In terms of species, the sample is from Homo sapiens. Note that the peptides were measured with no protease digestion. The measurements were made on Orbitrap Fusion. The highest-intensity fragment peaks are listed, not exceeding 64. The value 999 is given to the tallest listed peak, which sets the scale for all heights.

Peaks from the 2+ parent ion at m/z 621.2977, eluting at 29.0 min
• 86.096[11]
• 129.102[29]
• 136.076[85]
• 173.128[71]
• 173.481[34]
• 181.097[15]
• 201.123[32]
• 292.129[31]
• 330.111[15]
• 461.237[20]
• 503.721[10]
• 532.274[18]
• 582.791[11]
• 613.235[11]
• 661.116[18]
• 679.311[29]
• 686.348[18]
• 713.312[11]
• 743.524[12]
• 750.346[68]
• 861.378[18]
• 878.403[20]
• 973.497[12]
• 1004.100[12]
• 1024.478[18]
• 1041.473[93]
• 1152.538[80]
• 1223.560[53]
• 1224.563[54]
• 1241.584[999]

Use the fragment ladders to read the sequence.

Given a precursor m/z of 621.2977 and a charge of 2+, the neutral mass equals 1240.581 Da.

Start at 19.018 (water plus a proton) and follow the y series from the C-terminus:
y(n) 461.237: +442.219 = an unassigned stretch
y(n) 532.274: +71.037 = A
y(n) 679.311: +147.037 = M(+15.99)
y(n) 750.346: +71.035 = A
y(n) 878.403: +128.057 = Q
y(n) 1041.473: +163.070 = Y
Intact peptide (MH+) less the final y ion: 200.12 = a gap that could be L/I + S, or T + V

For the b series, read from the N-terminus and start from a proton (1.007):
b2 201.123: +200.116 = a gap that could be L/I + S, or T + V
b(n) 1024.478: +823.355 = an unassigned stretch
b(n) 1152.538: +128.060 = Q
Subtracting water and the last b ion from MH+: 71.04 = A

b 1024.478 plus y 461.237 differs from the neutral mass plus two protons by 243.12 = a gap that could be D + K, or G + W, or R + S

Together the steps give [200.116]YQAM(ox)A[243.12]QA, with each open stretch written as its mass.

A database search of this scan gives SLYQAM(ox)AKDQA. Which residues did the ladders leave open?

The gap of 200.116 is SL, calculated 200.116.
The gap of 243.12 is KD, calculated 243.122.
The peptide's calculated mass is 1240.576 Da.

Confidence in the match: confident
Matched peaks:
mz,ion
86.096,Imm-L/I
136.076,Imm-Y
173.128,a2
201.123,b2
461.237,y4
532.274,y5
679.311,y6
686.348,y7-CH4SO
750.346,y7
861.378,y8-NH3
878.403,y8
1024.478,b9
1041.473,y9
1152.538,b10
1241.584,precursor